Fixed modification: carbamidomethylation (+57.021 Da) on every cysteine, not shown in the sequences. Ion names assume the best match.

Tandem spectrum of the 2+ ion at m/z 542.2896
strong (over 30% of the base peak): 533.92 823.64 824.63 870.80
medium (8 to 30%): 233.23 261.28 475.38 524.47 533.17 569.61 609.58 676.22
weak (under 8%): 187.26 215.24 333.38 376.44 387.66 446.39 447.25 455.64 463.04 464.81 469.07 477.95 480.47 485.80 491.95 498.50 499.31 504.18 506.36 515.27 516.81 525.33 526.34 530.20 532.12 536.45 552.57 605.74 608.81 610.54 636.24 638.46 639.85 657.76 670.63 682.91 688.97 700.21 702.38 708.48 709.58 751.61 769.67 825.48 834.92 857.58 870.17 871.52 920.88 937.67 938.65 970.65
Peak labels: 333.38 [y3+ +GEK] | 446.39 [y4+ +L] | 609.58 [y5+ +Y] | 708.48 [y6+ +V] | 823.64 [y7+ +D] | 970.65 [y8+ +F] | 261.28 [b2+ +LF] | 376.44 [b3+ +D] | 475.38 [b4+ +V] | 638.46 [b5+ +Y] | 751.61 [b6+ +L] | 937.67 [b8+ +GE] | 233.23 [a2+] | 533.17 [parent-H2O++] | 824.63 [y7+ isotope] | 938.65 [b8+ isotope]
Hits:
1. LFDVYLGEK (almost certain, 99%)
Modified residues: none
Elemental formula: C52H78N10O15
Monoisotopic mass: 1082.5648 Da
Precursor mass error: -0.2 ppm
Bonds covered: 7 of 8
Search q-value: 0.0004
Neutral mass: 1082.565 Da
Order taken from the database: G7-E8

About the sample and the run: Source organism: Selaginella moellendorffii. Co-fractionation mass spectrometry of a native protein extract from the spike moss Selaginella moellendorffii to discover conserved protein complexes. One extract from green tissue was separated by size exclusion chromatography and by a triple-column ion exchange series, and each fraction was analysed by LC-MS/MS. Recorded for this sample: run type: fraction series; material: green tissue; extract: native protein extract, size exclusion chromatography; fraction: SEC fraction 33. Proteins were cut into peptides with trypsin. MS used: Orbitrap Fusion Lumos. The fragment scans are low resolution (about ±0.5 m/z).